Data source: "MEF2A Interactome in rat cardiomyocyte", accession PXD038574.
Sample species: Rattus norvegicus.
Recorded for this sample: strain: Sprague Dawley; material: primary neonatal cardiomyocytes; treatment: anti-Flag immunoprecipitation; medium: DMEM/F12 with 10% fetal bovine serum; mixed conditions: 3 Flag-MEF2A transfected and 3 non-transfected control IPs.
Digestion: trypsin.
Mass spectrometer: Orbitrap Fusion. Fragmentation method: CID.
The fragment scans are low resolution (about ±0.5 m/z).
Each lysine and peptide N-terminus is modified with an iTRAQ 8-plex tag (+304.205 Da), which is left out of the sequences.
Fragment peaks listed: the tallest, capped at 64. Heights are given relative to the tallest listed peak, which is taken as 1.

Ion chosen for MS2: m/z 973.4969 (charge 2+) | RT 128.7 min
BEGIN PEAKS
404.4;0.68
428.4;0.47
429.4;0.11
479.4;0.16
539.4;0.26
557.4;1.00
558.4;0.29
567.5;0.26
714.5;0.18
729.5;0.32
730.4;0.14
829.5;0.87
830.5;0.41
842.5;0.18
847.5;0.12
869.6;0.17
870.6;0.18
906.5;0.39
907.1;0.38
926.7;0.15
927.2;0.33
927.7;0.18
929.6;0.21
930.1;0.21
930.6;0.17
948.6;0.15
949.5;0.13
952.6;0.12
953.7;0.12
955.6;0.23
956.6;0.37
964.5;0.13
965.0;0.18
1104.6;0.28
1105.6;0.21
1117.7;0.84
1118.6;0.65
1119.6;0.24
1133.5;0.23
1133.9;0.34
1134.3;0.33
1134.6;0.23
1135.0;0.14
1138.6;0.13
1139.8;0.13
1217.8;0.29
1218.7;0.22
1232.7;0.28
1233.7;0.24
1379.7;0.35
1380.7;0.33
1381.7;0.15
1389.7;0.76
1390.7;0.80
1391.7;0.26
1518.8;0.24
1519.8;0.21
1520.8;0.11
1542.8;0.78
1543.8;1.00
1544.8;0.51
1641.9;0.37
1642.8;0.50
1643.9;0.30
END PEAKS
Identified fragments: 428.4 (y4), 557.4 (y5 +E), 729.5 (y7 +GD), 842.5 (y8 +I), 1117.7 (y10 +FQ), 1232.7 (y11 +D), 1379.7 (y12 +F), 1542.8 (y13 +Y), 404.4 (b1 +V), 567.5 (b2 +Y), 714.5 (b3 +F), 829.5 (b4 +D), 1104.6 (b6 +FQ), 1217.8 (b7 +I), 1389.7 (b9 +GD), 1518.8 (b10 +E), 952.6 (y9-H2O), 948.6 (a5), 539.4 (a2 or y5-H2O), 964.5 (p-H2O 2+), 429.4 (y4 iso1), 558.4 (y5 iso1), 730.4 (y7 iso1), 830.5 (b4 iso1), 1105.6 (b6 iso1), 1118.6 (y10 iso1), 1218.7 (b7 iso1), 1233.7 (y11 iso1), 1380.7 (y12 iso1), 1390.7 (b9 iso1), 1519.8 (b10 iso1)
Rank 1: VYFDFQIGDEPVGR (confidence 99%)
Mods: only the fixed ones | Formula: C83[13C]7H132N21[15N]O26 | Monoisotopic mass: 1944.9888 Da | Mass error: -4.9 ppm | Share of listed intensity explained: 58% | Backbone bonds with an ion: 8 of 13 | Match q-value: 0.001 | Taxon: Rattus norvegicus | Order not fixed by the main ion series: F5-Q6, G8-D9, P11-R14